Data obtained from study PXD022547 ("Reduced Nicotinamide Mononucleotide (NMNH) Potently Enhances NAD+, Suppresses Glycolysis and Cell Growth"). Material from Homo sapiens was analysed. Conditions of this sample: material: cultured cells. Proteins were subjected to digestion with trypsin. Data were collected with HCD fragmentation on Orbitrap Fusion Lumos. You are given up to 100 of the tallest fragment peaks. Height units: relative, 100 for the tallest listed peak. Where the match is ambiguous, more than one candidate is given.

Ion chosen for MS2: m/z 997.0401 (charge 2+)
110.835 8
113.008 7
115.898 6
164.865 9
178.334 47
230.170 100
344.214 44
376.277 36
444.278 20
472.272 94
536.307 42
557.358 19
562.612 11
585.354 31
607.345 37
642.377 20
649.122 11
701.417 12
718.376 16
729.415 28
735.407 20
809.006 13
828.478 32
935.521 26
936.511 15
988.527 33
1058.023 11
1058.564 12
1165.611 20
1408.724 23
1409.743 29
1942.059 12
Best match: [TMT6plex]-NQIGSVTESLQAC[Carbamidomethyl]K[TMT6plex] 65%; [TMT6plex]-NQIGSVTESIQAC[Carbamidomethyl]K[TMT6plex] 35%
Mass alone cannot separate the I and L versions.
Assignments (best match): {"intact tag": 230.170, "b(1)+": 344.214, "y(1)+": 376.277, "a(2)+": 444.278, "b(2)+": 472.272, "y(2)+": 536.307, "a(3)+": 557.358, "b(3)+": 585.354, "y(3)+": 607.345, "b(4)+": 642.377, "a(5)+": 701.417, "y(4)-NH3+": 718.376, "b(5)+": 729.415, "y(4)+": 735.407, "b(6)+": 828.478, "y(6)+": 935.521, "precursor-NH3++": 988.527, "b(8)+": 1058.564, "y(8)+": 1165.611, "y(11)+": 1408.724}